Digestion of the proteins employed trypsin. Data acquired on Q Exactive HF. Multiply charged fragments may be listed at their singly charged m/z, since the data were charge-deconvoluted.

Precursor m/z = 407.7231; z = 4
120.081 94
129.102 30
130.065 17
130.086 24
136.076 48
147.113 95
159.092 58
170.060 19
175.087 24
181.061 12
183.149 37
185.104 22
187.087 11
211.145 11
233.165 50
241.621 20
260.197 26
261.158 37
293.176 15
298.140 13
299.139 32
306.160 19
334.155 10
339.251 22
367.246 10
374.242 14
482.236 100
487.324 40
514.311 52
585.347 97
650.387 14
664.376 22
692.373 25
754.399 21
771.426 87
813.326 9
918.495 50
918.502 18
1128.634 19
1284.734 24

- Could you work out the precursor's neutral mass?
  From (m/z − 1.00728) × 4 we get 1626.863 Da.

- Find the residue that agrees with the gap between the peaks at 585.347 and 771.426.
  Measured gap 186.079 versus residue mass 186.079: a match to tryptophan (W).

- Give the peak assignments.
    147.11 y1 +K
  514.31 y4 +NRP
  585.35 y5 +A
  293.18 y5^2
  771.43 y6 +W
  918.50 y7 +F
  1128.63 y9 +PI
  1284.73 y10 +R
  129.10 y1-H2O
  130.09 y1-NH3
  754.40 y6-NH3
  482.24 b4-H2O
  241.62 b4-H2O^2
  692.37 b6-H2O
  183.15 internal PI-CO
  211.15 internal PI
  233.17 internal IF-CO
  261.16 internal IF
  306.16 internal FW-CO
  334.16 internal FW
  367.25 internal RPI
  120.08 F immonium
  159.09 W immonium

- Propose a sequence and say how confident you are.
  1) EDVRPIFWANRPK (confidence 99%)